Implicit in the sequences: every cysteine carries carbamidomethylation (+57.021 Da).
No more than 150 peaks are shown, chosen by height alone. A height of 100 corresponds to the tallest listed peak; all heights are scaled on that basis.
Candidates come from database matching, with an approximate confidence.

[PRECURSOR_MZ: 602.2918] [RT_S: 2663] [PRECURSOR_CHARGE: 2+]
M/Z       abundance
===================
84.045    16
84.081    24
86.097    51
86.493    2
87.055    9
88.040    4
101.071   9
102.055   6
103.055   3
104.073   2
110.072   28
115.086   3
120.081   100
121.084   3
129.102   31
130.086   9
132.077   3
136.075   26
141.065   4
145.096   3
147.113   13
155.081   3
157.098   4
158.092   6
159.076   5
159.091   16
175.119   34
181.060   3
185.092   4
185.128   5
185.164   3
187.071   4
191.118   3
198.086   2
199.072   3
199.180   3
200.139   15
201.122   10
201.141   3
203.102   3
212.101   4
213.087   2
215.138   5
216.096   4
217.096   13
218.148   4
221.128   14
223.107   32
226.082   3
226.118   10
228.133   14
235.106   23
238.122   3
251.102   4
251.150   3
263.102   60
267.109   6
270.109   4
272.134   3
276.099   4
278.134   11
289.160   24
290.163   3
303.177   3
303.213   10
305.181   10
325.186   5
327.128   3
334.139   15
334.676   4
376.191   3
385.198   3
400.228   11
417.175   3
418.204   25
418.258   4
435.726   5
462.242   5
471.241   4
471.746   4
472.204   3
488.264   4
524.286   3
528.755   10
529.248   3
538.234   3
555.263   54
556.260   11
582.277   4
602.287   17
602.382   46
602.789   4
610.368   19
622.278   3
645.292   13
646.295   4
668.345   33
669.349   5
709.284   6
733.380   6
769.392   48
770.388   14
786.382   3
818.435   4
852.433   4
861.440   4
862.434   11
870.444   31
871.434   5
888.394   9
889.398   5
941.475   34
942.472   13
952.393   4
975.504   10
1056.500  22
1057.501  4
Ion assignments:
175.12  y1 +R
289.16  y2 +N
418.20  y3 +E
555.26  y4 +H
668.35  y5 +L
334.68  y5(2+)
769.39  y6 +T
385.20  y6(2+)
870.44  y7 +T
435.73  y7(2+)
941.48  y8 +A
471.24  y8(2+)
1056.50  y9 +D
528.76  y9(2+)
263.10  b2 +FD
334.14  b3 +A
786.38  b7
158.09  y1-NH3
272.13  y2-NH3
538.23  y4-NH3
376.19  y6-H2O(2+)
852.43  y7-H2O
462.24  y8-H2O(2+)
417.18  b4-H2O
235.11  a2
602.29  prec(2+)
159.08  int(DA-CO)
185.09  int(TT-H2O)
187.07  int(DA)
203.10  int(TT)
215.14  int(TL)
251.15  int(LH)
267.11  int(HE)
84.05  imm E-H2O
86.10  imm L/I
87.06  imm N
88.04  imm D
102.06  imm E
110.07  imm H
120.08  imm F
121.08  imm F M+1
290.16  y2 M+1
471.75  y8(2+) M+1
556.26  y4 M+1
602.79  prec(2+) M+1
669.35  y5 M+1
770.39  y6 M+1
942.47  y8 M+1
1057.50  y9 M+1
Plausible peptides:
#1 FDATTLHENR (0.99)
Modified residues: none
Elemental formula: C51H78N16O18
Calculated monoisotopic mass: 1202.5680 Da
Error: +0.9 ppm
Protein match: HP domain-containing protein (MEDL_37849, A0A8S3SYM4)
Protein positions: 118-127
Observed mass: 1202.569 Da

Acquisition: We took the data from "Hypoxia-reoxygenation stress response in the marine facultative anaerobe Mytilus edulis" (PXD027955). This one is from Mytilus edulis. The sample: material: digestive gland mitochondria; extract: phosphoprotein enrichment; treatment: normoxic control. Proteins were cut into peptides with trypsin. Instrument of acquisition: Q Exactive.